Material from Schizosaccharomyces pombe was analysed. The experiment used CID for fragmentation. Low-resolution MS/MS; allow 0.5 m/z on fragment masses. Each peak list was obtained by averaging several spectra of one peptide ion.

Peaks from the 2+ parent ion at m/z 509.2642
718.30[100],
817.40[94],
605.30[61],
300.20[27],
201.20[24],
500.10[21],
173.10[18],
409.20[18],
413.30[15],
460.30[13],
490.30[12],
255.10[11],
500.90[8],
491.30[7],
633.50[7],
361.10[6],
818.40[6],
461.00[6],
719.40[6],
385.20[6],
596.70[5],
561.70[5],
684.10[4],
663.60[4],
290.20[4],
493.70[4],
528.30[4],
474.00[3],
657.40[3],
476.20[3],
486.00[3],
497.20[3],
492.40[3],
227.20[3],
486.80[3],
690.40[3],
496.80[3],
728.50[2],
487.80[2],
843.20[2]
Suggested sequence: SLVIDEADR (confident)
PTMs: none
Theoretical neutral mass: 1016.5138 Da
From protein: ATP-dependent RNA helicase has1 (has1, Q09916)
Species: Schizosaccharomyces pombe
Order not shown by the fragments: S1-L2, D8-R9
Peaks accounted for: 173.10 is a2; 201.20 is b2; 290.20 is y2; 300.20 is b3; 361.10 is y3; 409.20 is y7++; 413.30 is b4; 490.30 is y4; 500.10 is prec-H2O++; 528.30 is b5; 605.30 is y5; 657.40 is b6; 718.30 is y6; 719.40 is y6 13C; 728.50 is b7; 817.40 is y7; 818.40 is y7 13C